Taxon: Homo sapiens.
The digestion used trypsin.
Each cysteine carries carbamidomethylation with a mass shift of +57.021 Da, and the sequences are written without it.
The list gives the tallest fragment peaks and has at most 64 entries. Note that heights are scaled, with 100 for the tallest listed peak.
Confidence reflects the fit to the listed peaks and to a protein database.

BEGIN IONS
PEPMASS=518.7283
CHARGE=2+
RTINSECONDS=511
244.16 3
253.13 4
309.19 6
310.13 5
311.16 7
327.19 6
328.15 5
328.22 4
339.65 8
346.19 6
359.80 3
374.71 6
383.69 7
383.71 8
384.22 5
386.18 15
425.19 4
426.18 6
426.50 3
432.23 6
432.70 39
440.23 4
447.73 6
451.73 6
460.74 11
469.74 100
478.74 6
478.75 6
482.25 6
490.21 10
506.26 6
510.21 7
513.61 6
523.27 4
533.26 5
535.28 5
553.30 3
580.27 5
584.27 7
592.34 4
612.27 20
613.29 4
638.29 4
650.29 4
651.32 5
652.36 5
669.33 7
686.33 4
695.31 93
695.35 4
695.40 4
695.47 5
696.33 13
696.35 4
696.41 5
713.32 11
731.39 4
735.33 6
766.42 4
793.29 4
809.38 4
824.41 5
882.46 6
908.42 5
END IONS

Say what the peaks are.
{"244.16": "y2 +PK", "432.70": "y7^2", "490.21": "y8^2 +D", "386.18": "b4", "612.27": "b6 +PE", "793.29": "b7 +T[Phospho]", "553.30": "y5-H3PO4", "766.42": "y7-H3PO4", "383.71": "y7-H3PO4^2", "695.31": "b7-H3PO4", "469.74": "precursor-H3PO4^2", "510.21": "precursor-NH3^2"}

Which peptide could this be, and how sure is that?
GDGRPET[Phospho]PK (firm, 99%)

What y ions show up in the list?
y2, y7 and y8.

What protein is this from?
Nipped-B-like protein (NIPBL, Q6KC79), residues 729 to 737.

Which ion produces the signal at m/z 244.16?
m/z 244.16 represents y2, namely the last 2 residues (PK), charge 1+.